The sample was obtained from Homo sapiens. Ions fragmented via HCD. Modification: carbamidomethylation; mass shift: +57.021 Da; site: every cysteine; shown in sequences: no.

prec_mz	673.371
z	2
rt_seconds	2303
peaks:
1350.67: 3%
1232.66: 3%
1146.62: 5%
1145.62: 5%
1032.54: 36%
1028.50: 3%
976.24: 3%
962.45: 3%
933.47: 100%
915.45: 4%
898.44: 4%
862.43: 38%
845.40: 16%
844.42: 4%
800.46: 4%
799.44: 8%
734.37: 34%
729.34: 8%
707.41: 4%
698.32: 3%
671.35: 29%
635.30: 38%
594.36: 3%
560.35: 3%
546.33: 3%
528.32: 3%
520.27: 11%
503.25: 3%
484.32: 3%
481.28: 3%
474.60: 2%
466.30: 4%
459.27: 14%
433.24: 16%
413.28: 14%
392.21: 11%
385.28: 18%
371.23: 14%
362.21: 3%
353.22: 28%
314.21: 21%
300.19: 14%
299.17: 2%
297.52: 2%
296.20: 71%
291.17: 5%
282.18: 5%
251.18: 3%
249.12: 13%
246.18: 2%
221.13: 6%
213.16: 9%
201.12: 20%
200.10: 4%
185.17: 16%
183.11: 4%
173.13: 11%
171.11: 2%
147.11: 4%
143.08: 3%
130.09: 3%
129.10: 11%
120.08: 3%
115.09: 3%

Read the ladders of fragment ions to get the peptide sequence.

The neutral mass of the precursor (m/z 673.371, 2+) is 1344.727 Da.

y ions read from the C-terminal end; the starting point is water plus a proton (19.018):
y1 147.11: +128.09 = K
y3 291.17: +144.06 = a gap that could be G + S
y4 392.21: +101.04 = T
y5 520.27: +128.06 = Q
y6 635.30: +115.03 = D
y7 734.37: +99.07 = V
y8 862.43: +128.06 = Q
y9 933.47: +71.04 = A
y10 1032.54: +99.07 = V
y11 1145.62: +113.08 = L/I
y12 1232.66: +87.04 = S
Delta mass, final y ion to intact peptide (MH+): 113.07 = L/I

The b-ion series, read from the N-terminus, with a start of 1.007 (one proton):
b2 201.12: +200.11 = a gap that could be L/I + S, or T + V
b3 314.21: +113.09 = L/I
b4 413.28: +99.07 = V
b5 484.32: +71.04 = A

Sequence with mass gaps: LSLVAQVDQT[gap 144.06]K. I and L are not distinguished.

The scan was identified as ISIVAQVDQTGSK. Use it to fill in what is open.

GS weighs 144.053, for the gap of 144.06.
The whole peptide comes to 1344.725 Da, against 1344.727 measured.

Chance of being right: 99%
Ion assignments:
933.47	y9
296.20	b3-H2O
862.43	y8
635.30	y6
1032.54	y10
734.37	y7
314.21	b3
201.12	b2
385.28	a4
845.40	y8-NH3
185.17	int IV-CO
300.19	int SIV
371.23	int SIVA
413.28	b4
173.13	a2
392.21	y4
520.27	y5
129.10	y1-H2O
213.16	int IV
1146.62	y11+i
282.18	int SIV-H2O
291.17	y3
1145.62	y11
200.10	int AQ
915.45	y9-H2O
183.11	b2-H2O
844.42	y8-H2O
466.30	b5-H2O
147.11	y1
594.36	b6-H2O
1232.66	y12
130.09	y1-NH3
503.25	y5-NH3
484.32	b5
171.11	int VA
299.17	int VAQ